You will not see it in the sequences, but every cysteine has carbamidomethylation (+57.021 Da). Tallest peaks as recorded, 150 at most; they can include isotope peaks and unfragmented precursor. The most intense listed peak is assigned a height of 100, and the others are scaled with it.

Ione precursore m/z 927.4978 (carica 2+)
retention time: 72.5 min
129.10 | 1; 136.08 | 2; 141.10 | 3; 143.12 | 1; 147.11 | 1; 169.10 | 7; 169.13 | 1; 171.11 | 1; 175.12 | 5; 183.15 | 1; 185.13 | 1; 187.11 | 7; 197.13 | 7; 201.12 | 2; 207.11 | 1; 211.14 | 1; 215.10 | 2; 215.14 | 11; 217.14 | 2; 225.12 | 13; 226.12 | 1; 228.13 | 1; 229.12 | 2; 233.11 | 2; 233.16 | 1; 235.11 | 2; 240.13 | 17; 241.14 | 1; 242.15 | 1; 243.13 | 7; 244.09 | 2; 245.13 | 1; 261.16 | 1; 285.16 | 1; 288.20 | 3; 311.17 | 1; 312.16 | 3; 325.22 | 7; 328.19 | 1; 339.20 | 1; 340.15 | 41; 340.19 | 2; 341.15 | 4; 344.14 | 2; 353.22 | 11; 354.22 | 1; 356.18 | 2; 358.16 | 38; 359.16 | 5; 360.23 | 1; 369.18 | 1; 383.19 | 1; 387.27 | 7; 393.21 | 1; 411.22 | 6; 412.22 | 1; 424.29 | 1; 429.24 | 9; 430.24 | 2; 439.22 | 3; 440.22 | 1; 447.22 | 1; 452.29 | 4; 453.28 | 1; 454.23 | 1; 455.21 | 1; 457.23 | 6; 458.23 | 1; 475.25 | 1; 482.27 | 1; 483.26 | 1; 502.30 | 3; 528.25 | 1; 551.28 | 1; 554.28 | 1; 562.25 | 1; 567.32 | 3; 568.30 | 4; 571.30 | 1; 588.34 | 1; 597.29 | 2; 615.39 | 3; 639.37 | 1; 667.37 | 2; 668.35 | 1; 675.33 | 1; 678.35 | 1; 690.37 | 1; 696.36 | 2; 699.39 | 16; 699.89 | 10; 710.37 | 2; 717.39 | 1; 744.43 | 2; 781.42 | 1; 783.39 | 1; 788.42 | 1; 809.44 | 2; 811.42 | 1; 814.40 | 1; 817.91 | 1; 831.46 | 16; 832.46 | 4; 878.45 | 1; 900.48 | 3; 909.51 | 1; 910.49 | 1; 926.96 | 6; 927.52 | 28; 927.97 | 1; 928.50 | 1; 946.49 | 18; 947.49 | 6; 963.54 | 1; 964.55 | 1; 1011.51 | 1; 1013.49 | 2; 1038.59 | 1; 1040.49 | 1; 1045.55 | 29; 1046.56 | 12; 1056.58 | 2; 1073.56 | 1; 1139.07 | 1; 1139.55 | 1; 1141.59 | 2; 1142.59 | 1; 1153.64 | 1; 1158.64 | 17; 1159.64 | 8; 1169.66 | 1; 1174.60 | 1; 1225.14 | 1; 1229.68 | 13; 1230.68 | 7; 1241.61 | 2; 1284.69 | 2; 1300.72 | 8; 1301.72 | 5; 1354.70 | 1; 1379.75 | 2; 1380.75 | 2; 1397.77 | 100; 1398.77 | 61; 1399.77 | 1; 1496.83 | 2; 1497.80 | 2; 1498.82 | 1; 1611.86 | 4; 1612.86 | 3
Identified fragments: 175.12 = y1 +R, 288.20 = y2 +L, 387.27 = y3 +V, 502.30 = y4 +D, 615.39 = y5 +I, 744.43 = y6 +E, 831.46 = y7 +S, 946.49 = y8 +D, 1045.55 = y9 +V, 1158.64 = y10 +I, 1229.68 = y11 +A, 1300.72 = y12 +A, 1397.77 = y13 +P, 699.39 = y13^2, 1496.83 = y14 +V, 1611.86 = y15 +D, 243.13 = b2 +EI, 358.16 = b3 +D, 457.23 = b4 +V, 554.28 = b5 +P, 696.36 = b7 +AA, 809.44 = b8 +I, 1379.75 = y13-18, 225.12 = b2-18, 340.15 = b3-18, 439.22 = b4-18, 678.35 = b7-18, 215.14 = a2, 429.24 = a4, 668.35 = a7, 141.10 = int(PA-28), 169.10 = int(PA), 169.13 = int(VP-28), 185.13 = int(AI), 187.11 = int(DV-28), 197.13 = int(VP), 201.12 = int(ID-28), 215.10 = int(DV), 229.12 = int(ID), 240.13 = int(PAA), 312.16 = int(DVP), 328.19 = int(IDV), 339.20 = int(VPAA), 353.22 = int(PAAI), 383.19 = int(DVPA), 452.29 = int(PAAIV), 567.32 = int(PAAIVD), 241.14 = int(PAA)+i, 341.15 = b3-18+i, 354.22 = int(PAAI)+i, 359.16 = b3+i, 430.24 = a4+i, 440.22 = b4-18+i, 458.23 = b4+i, 699.89 = y13^2+i, 832.46 = y7+i, 947.49 = y8+i, 1046.56 = y9+i, 1159.64 = y10+i, 1230.68 = y11+i, 1301.72 = y12+i, 1380.75 = y13-18+i, 1398.77 = y13+i, 1399.77 = y13+2i, 1612.86 = y15+i
Best hit: EIDVPAAIVDSEIDVLR (99%)
Formula: C81H136N20O29
Share of listed intensity explained: 79%
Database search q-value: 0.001
From protein: Trigger factor (tig, Q7N0L2)
Taxon: Photorhabdus laumondii
Neutral mass: 1852.981 Da

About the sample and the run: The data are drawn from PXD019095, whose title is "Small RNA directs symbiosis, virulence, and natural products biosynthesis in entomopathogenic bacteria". Species: Photorhabdus laumondii. Proteins were digested with trypsin. Spectra from Q Exactive.